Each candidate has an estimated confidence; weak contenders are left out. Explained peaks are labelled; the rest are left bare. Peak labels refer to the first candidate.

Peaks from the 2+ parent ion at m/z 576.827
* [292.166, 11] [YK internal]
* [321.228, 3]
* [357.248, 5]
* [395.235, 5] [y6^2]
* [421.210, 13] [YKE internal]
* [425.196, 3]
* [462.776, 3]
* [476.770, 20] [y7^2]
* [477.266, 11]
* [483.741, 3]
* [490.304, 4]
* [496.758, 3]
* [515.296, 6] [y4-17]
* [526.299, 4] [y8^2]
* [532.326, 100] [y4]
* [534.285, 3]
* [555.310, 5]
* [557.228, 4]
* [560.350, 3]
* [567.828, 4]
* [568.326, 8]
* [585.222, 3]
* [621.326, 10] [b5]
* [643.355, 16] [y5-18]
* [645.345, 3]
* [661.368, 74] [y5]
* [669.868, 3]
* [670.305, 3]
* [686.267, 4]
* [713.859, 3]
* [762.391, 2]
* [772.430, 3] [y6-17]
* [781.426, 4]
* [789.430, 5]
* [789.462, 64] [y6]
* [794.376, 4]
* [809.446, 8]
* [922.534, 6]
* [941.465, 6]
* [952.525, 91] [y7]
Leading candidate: TVYKEPIFR, confident, 99%
Modifications: none
Chemical formula: C55H85N13O14
Cleavages seen: 5 of 8
Neutral mass: 1151.639 Da

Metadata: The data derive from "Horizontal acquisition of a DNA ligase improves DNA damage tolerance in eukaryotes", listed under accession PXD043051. Biological source: Adineta vaga. Conditions of this sample: material: whole animal soluble protein extract. Protease: trypsin. Acquisition was done on timsTOF Pro.